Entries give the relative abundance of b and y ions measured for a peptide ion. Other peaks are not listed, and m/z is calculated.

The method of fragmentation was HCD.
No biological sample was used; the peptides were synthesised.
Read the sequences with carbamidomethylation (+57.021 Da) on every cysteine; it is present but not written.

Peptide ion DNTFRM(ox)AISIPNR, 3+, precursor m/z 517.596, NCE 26
(1052.483, 62) b9
(965.451, 43) b8
(852.367, 237) b7
(781.330, 16) b6
(699.415, 72) y6
(661.356, 256) y11 2+
(634.294, 16) b5
(610.832, 125) y10 2+
(586.331, 999) y5
(537.298, 49) y9 2+
(526.745, 61) b9 2+
(499.299, 108) y4
(483.229, 43) b8 2+
(426.687, 91) b7 2+
(391.169, 68) b6 2+
(386.215, 640) y3
(331.125, 21) b3
(289.162, 12) y2
(230.077, 117) b2
(193.611, 68) y3 2+
(175.119, 43) y1

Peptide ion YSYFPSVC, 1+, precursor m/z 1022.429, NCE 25
(844.388, 77) b7
(609.270, 171) y5
(561.234, 61) b4
(462.202, 999) y4
(414.166, 95) b3
(278.117, 76) y2
(179.048, 32) y1

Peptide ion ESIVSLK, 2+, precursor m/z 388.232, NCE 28
(646.413, 82) y6
(559.381, 192) y5
(446.297, 669) y4
(347.229, 999) y3
(330.166, 7) b3
(323.710, 10) y6 2+
(280.194, 68) y5 2+
(260.197, 126) y2
(223.652, 11) y4 2+
(217.082, 31) b2
(147.113, 252) y1

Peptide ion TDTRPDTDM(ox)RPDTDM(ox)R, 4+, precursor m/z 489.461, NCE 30
(709.304, 215) b12 2+
(686.310, 142) b6
(635.264, 75) y10 2+
(618.597, 806) y15 3+
(603.264, 71) b10 2+
(580.254, 999) y14 3+
(546.572, 92) y13 3+
(538.229, 40) y4
(527.226, 275) y8 2+
(474.231, 107) b4
(322.154, 217) y2
(217.082, 193) b2
(175.119, 59) y1

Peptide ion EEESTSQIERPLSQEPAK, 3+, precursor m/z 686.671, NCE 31
(1189.533, 173) b10
(900.460, 417) y16 2+
(869.473, 999) y8
(835.939, 565) y15 2+
(792.423, 361) y14 2+
(772.420, 96) y7
(741.899, 554) y13 2+
(698.383, 184) y12 2+
(659.336, 260) y6
(634.354, 274) y11 2+
(595.270, 33) b10 2+
(577.812, 130) y10 2+
(572.304, 74) y5
(513.291, 96) y9 2+
(444.245, 51) y4
(435.240, 322) y8 2+
(315.203, 392) y3
(259.092, 169) b2
(218.150, 65) y2
(147.113, 141) y1

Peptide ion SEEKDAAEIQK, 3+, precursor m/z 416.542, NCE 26
(973.447, 17) b9
(902.494, 33) y8
(860.363, 188) b8
(774.399, 621) y7
(731.321, 234) b7
(660.284, 508) b6
(659.372, 258) y6
(589.246, 206) b5
(588.335, 546) y5
(580.793, 171) y10 2+
(517.298, 999) y4
(516.272, 578) y9 2+
(474.219, 20) b4
(451.751, 266) y8 2+
(430.685, 42) b8 2+
(388.255, 615) y3
(366.164, 76) b7 2+
(346.124, 62) b3
(330.645, 145) b6 2+
(295.127, 70) b5 2+
(294.671, 42) y5 2+
(275.171, 361) y2
(259.153, 65) y4 2+
(217.082, 657) b2
(194.631, 56) y3 2+
(147.113, 363) y1

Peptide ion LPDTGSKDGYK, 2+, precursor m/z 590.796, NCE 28
(1067.500, 75) y10
(1034.479, 29) b10
(970.448, 171) y9
(871.416, 3) b9
(855.421, 98) y8
(814.394, 42) b8
(754.373, 63) y7
(699.367, 5) b7
(697.352, 15) y6
(610.320, 9) y5
(571.272, 2) b6
(534.254, 999) y10 2+
(517.743, 5) b10 2+
(485.727, 83) y9 2+
(484.240, 5) b5
(482.225, 16) y4
(428.214, 51) y8 2+
(427.219, 22) b4
(377.690, 2) y7 2+
(367.198, 74) y3
(326.171, 41) b3
(310.176, 6) y2
(211.144, 46) b2
(147.113, 34) y1

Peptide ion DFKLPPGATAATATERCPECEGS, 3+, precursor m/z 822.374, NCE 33
(1396.547, 81) y12
(1224.462, 322) y10
(1123.414, 85) y9
(1007.489, 90) b19 2+
(994.372, 112) y8
(927.493, 155) b9
(838.271, 112) y7
(826.446, 227) b8
(814.426, 175) b16 2+
(736.375, 91) b15 2+
(678.240, 211) y6
(601.334, 96) b5
(535.287, 118) b11 2+
(504.282, 999) b4
(464.250, 164) b9 2+
(452.145, 160) y4
(413.727, 99) b8 2+
(391.198, 258) b3
(263.103, 121) b2
(163.071, 114) y2
(106.050, 194) y1

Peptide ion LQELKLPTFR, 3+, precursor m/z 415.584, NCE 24
(874.551, 40) y7
(761.467, 78) y6
(725.456, 51) b6
(633.372, 235) y5
(612.372, 60) b5
(566.330, 357) y9 2+
(520.288, 999) y4
(502.300, 381) y8 2+
(484.277, 66) b4
(437.779, 93) y7 2+
(423.235, 110) y3
(381.237, 102) y6 2+
(371.193, 102) b3
(363.231, 21) b6 2+
(322.187, 38) y2
(317.190, 28) y5 2+
(306.689, 22) b5 2+
(260.648, 295) y4 2+
(242.150, 241) b2
(175.119, 22) y1

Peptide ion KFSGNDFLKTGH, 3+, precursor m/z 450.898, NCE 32
(1075.517, 49) y10
(988.485, 88) y9
(931.463, 46) y8
(909.446, 22) b8
(817.420, 135) y7
(796.362, 92) b7
(702.393, 217) y6
(649.294, 424) b6
(611.796, 169) y11 2+
(555.325, 582) y5
(538.262, 408) y10 2+
(534.267, 73) b5
(494.746, 202) y9 2+
(466.235, 92) y8 2+
(442.241, 902) y4
(420.224, 45) b4
(409.214, 79) y7 2+
(363.203, 33) b3
(351.700, 140) y6 2+
(325.151, 29) b6 2+
(314.146, 836) y3
(278.166, 61) y5 2+
(276.171, 79) b2
(267.637, 9) b5 2+
(221.624, 25) y4 2+
(213.098, 456) y2
(156.077, 999) y1

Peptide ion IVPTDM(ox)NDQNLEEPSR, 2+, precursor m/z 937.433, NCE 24
(1661.707, 28) y14
(1564.654, 5) y13
(1515.663, 7) b13
(1463.607, 10) y12
(1386.621, 4) b12
(1348.580, 12) y11
(1257.578, 3) b11
(1201.544, 9) y10
(1144.494, 3) b10
(1087.501, 9) y9
(1030.451, 3) b9
(972.474, 19) y8
(902.392, 1) b8
(880.891, 23) y15 2+
(844.416, 14) y7
(831.357, 999) y14 2+
(787.365, 2) b7
(782.831, 4) y13 2+
(732.307, 6) y12 2+
(730.373, 11) y6
(673.323, 2) b6
(617.289, 23) y5
(488.246, 39) y4
(411.260, 1) b4
(359.204, 77) y3
(262.151, 2) y2
(213.160, 17) b2
(175.119, 4) y1

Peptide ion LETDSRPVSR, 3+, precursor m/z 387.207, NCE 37
(799.394, 95) b7
(701.405, 8) y6
(523.765, 155) y9 2+
(459.244, 173) y8 2+
(458.272, 748) y4
(408.720, 57) y7 2+
(400.201, 13) b7 2+
(361.219, 42) y3
(351.206, 999) y6 2+
(307.690, 34) y5 2+
(262.151, 76) y2
(243.134, 62) b2
(229.640, 108) y4 2+
(175.119, 348) y1

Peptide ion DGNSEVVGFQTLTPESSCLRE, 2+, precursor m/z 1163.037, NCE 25
(1624.764, 27) y14
(1567.742, 9) y13
(1420.674, 79) y12
(1348.638, 84) b13
(1292.615, 135) y11
(1247.590, 55) b12
(1191.567, 114) y10
(1134.506, 54) b11
(1089.510, 22) b20 2+
(1078.483, 504) y9
(1033.458, 88) b10
(1019.991, 16) y18 2+
(977.436, 999) y8
(911.954, 19) y16 2+
(905.400, 139) b9
(880.383, 25) y7
(862.420, 18) y15 2+
(758.332, 77) b8
(751.340, 94) y6
(701.310, 205) b7
(664.308, 59) y5
(602.242, 267) b6
(577.276, 45) y4
(503.173, 112) b5
(417.246, 17) y3
(374.131, 40) b4
(304.162, 65) y2
(287.099, 27) b3

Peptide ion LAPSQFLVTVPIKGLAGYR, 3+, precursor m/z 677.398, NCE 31
(1533.915, 20) y14
(1386.847, 35) y13
(1273.763, 103) y12
(1174.694, 222) y11
(1073.647, 61) y10
(974.578, 797) y9
(959.051, 51) y18 2+
(957.540, 27) b9
(923.533, 575) y17 2+
(877.525, 67) y8
(875.007, 535) y16 2+
(831.490, 348) y15 2+
(767.461, 533) y14 2+
(764.441, 189) y7
(757.424, 51) b7
(693.927, 486) y13 2+
(637.385, 527) y12 2+
(636.346, 441) y6
(587.851, 268) y11 2+
(579.325, 56) y5
(537.327, 173) y10 2+
(497.272, 23) b5
(487.793, 999) y9 2+
(466.241, 109) y4
(439.266, 23) y8 2+
(395.204, 52) y3
(382.724, 224) y7 2+
(369.213, 16) b4
(282.181, 41) b3
(185.128, 494) b2
(175.119, 106) y1